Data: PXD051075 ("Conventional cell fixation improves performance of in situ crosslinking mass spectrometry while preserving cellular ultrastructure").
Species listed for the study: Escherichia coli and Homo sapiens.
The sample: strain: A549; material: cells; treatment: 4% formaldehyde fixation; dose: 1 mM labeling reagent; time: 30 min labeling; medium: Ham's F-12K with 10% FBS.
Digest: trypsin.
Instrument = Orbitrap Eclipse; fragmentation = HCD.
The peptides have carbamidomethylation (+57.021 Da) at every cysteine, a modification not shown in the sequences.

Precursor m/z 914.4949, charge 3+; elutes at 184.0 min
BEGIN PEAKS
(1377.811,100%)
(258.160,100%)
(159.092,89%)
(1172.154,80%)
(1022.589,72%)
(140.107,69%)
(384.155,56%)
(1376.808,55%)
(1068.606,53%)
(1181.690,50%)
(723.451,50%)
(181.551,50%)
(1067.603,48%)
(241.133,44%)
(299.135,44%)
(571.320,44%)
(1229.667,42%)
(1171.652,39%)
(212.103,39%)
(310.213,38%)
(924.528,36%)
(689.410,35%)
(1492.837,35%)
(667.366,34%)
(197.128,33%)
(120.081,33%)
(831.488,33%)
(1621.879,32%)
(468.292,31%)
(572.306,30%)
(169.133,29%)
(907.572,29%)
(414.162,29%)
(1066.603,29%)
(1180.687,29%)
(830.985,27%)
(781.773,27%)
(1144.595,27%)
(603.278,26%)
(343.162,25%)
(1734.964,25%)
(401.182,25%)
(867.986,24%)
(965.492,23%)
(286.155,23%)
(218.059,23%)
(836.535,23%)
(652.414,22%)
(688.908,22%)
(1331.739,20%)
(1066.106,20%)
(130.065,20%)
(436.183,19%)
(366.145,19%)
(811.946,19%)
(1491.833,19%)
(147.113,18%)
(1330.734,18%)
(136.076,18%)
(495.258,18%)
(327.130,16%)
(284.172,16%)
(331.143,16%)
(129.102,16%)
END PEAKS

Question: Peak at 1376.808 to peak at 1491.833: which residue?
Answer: The residue matching the gap of 115.025 is aspartate (D), residue mass 115.027.

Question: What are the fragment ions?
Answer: 147.113 y1 +K, 284.172 y2 +H, 468.292 y3 +K(+56.03), 652.414 y4 +K(+56.03), 723.451 y5 +A, 836.535 y6 +L, 907.572 y7 +A, 1067.603 y8 +C, 1180.687 y9 +L, 1376.808 y11 +PV, 688.908 y11²⁺, 1491.833 y12 +D, 286.155 b2 +WV, 401.182 b3 +D, 1229.667 b21²⁺, 129.102 y1-H2O, 258.160 a2, 299.135 internal PNS, 310.213 internal PVL, 327.130 internal DPN, 414.162 internal DPNS, 495.258 internal PNSPV, 667.366 internal PVLLED, 159.092 imm. W, 689.410 y11²⁺ M+1, 1068.606 y8 M+1

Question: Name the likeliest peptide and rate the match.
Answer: {"WVDPNSPVLLEDPVLCALAK(+56.03)K(+56.03)HK": "90%"}

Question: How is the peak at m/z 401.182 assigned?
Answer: That's b3 at m/z 401.182, in other words the first 3 residues (WVD), charge 1+.